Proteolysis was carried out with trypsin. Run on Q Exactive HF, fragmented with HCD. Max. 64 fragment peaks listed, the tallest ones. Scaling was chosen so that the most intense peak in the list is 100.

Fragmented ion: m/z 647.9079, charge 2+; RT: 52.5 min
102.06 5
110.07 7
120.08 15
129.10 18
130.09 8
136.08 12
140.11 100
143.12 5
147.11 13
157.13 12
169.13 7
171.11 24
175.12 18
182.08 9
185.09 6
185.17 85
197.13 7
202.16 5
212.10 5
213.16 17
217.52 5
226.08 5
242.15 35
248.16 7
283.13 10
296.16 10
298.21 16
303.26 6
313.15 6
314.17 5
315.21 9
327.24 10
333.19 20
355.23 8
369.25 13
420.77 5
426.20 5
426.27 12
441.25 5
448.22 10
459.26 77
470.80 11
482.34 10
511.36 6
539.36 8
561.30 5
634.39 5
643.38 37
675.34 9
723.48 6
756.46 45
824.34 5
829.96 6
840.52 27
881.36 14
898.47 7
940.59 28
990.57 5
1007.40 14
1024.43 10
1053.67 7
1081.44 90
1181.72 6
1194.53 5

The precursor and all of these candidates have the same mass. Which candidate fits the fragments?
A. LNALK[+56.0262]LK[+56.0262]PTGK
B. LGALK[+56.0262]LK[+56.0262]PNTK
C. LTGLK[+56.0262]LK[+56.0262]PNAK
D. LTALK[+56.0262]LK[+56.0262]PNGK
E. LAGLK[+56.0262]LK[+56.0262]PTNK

B, LGALK[+56.0262]LK[+56.0262]PNTK.

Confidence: 90%
Peak assignments: 147.11: y1+; 248.16: y2+; 459.26: y4+; 643.38: y5+; 756.46: y6+; 940.59: y7+; 470.80: y7++; 1053.67: y8+; 1181.72: y10+; 171.11: b2+; 242.15: b3+; 355.23: b4+; 539.36: b5+; 129.10: y1-H2O+; 130.09: y1-NH3+; 441.25: y4-H2O+; 143.12: a2+; 327.24: a4+; 511.36: a5+; 313.15: PNT internal; 369.25: ALK[+56.0262] internal; 426.27: GALK[+56.0262] internal; 482.34: K[+56.0262]LK[+56.0262] internal